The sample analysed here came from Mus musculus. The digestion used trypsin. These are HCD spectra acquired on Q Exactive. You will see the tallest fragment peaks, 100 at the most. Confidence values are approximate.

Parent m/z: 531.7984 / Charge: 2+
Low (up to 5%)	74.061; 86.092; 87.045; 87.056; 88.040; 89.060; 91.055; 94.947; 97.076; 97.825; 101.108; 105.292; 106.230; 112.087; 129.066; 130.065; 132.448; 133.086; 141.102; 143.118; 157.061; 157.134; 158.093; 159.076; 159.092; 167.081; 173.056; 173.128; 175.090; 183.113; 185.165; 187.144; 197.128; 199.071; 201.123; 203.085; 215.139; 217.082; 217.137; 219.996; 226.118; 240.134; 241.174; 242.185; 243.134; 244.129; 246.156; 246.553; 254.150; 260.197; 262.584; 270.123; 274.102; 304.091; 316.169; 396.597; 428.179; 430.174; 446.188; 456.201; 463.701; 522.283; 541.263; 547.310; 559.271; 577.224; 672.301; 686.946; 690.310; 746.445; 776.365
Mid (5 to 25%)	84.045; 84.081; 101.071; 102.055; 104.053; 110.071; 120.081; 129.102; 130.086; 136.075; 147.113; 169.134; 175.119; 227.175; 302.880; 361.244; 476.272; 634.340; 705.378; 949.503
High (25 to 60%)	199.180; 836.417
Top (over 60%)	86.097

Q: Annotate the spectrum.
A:
86.097  Imm-L/I
199.180  a(2)
836.417  y(8)
129.102  y(1)-H2O
227.175  b(2)
84.081  Imm-K-NH3
705.378  y(7)
147.113  y(1)
634.340  y(6)
104.053  Imm-M
130.086  y(1)-NH3
476.272  y(4)
949.503  y(9)
361.244  y(3)
74.061  Imm-T
215.139  int. TL
547.310  y(5)
175.090  int. MA-CO
197.128  int. TL-H2O
203.085  int. MA
260.197  y(2)
88.040  Imm-D
199.071  int. DT-H2O
101.108  Imm-K
217.082  int. DT
159.076  int. AS
187.144  int. TL-CO
274.102  int. SAD
242.185  y(2)-H2O
316.169  int. LMA

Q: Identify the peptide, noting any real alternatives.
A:
1. ILMASADTLK: confident

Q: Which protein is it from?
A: Titin (Ttn, A2ASS6), residues 3967 to 3976.

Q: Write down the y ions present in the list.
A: y1, y2, y3, y4, y5, y6, y7, y8 and y9.